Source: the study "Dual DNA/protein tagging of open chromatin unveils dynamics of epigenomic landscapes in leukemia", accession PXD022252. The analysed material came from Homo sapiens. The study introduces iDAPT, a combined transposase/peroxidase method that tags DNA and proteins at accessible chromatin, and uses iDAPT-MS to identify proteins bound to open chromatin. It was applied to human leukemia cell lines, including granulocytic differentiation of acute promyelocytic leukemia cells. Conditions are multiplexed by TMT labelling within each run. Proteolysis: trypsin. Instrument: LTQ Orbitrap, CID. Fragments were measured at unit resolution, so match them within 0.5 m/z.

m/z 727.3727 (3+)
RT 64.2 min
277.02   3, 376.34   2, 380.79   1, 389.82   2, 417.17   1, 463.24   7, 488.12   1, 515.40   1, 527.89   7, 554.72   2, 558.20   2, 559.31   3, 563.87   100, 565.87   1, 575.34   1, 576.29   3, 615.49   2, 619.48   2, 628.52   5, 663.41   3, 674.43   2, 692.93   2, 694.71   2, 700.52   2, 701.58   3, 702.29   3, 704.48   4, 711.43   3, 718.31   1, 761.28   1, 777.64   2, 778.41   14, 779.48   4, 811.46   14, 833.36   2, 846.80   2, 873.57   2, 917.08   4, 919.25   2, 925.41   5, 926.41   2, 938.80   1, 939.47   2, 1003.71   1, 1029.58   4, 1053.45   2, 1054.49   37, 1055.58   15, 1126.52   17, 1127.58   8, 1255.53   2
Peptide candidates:
- [TMT6plex]-ALNSYFEPPVEESALER	secure
PTMs: a TMT 6/10/11-plex tag on the N-terminus; Calculated monoisotopic mass: 2179.1000 Da; Precursor error: -1.7 ppm; Matched intensity: 75%; Bonds covered: 6 of 16; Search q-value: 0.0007; Protein match: Tyrosyl-DNA phosphodiesterase 2 (TDP2, O95551); Organism: Homo sapiens; Order not shown by the fragments: A1-Y5, P9-V10, E12-R17
Labelled peaks: b6^2 at 463.24 | y10^2 at 563.87 | b8^2 at 576.29 | y11^2 at 628.52 | y12^2 at 702.29 | y6 at 704.48 | b5 at 778.41 | b5 iso1 at 779.48 | y7 at 833.36 | b14-H2O^2 at 873.57 | b6 at 925.41 | b6 iso1 at 926.41 | y9 at 1029.58 | b7 at 1054.49 | b7 iso1 at 1055.58 | y10 at 1126.52 | y10 iso1 at 1127.58 | y11 at 1255.53